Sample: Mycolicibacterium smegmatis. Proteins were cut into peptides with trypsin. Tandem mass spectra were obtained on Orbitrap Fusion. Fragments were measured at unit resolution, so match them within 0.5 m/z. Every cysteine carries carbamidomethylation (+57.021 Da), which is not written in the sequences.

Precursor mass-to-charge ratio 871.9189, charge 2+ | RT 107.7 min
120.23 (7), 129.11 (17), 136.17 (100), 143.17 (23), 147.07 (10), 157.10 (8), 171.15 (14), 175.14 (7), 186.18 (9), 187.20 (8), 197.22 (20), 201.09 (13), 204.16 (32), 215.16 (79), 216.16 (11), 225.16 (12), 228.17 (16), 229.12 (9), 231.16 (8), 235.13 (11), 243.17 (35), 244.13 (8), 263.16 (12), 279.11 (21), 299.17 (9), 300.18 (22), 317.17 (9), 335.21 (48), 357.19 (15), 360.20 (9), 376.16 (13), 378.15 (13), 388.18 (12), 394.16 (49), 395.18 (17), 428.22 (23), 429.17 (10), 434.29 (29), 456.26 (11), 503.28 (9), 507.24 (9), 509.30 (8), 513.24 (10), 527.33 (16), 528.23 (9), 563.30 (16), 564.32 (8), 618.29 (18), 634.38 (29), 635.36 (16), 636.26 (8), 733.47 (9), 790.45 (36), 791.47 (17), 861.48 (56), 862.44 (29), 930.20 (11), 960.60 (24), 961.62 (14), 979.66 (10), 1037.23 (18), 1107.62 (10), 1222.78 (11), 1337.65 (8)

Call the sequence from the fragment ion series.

Precursor at m/z 871.9189 and 2+, hence neutral mass 1741.823 Da.

Beginning at water plus a proton (19.018), read the y ions from the C-terminus:
y1 147.07: +128.05 = K/Q
y2 204.16: +57.09 = G
y3 335.21: +131.05 = M
y4 434.29: +99.08 = V
y5 563.30: +129.01 = E
y6 634.38: +71.08 = A
y7 733.47: +99.09 = V
y8 790.45: +56.98 = G
y9 861.48: +71.03 = A
y10 960.60: +99.12 = V
y11 1107.62: +147.02 = F
y12 1222.78: +115.16 = D
y13 1337.65: +114.87 = D
Mass difference, last y ion to MH+: 405.18 = an unassigned stretch

From a start of one proton (1.007), the b ions read from the N-terminal end:
b2 243.17: +242.16 = a gap (could be E + L/I, or K/Q + N, in either order)
b? 636.26: +393.09 = an unassigned stretch

The complement of y 1337.65 lies 163.02 from b 243.17: Y

Together the steps give [gap 242.16]YDDFVAGVAEVMG(K/Q), with each open stretch written as its mass.

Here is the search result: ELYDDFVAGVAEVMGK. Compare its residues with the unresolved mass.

Gap 242.16 -> EL (242.127)
Its calculated mass is 1741.823 Da, and the precursor gives 1741.823.

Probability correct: 0.99
Interpreted peaks:
mz,ion
147.07,y1
204.16,y2
335.21,y3
434.29,y4
563.30,y5
634.38,y6
733.47,y7
790.45,y8
861.48,y9
960.60,y10
1107.62,y11
1222.78,y12
1337.65,y13
243.17,b2
636.26,b5
129.11,y1-H2O
186.18,y2-H2O
317.17,y3-H2O
225.16,b2-H2O
388.18,b3-H2O
503.28,b4-H2O
618.29,b5-H2O
215.16,a2
378.15,a3
120.23,imm(F)
136.17,imm(Y)
635.36,y6 isotope
791.47,y8 isotope
862.44,y9 isotope
961.62,y10 isotope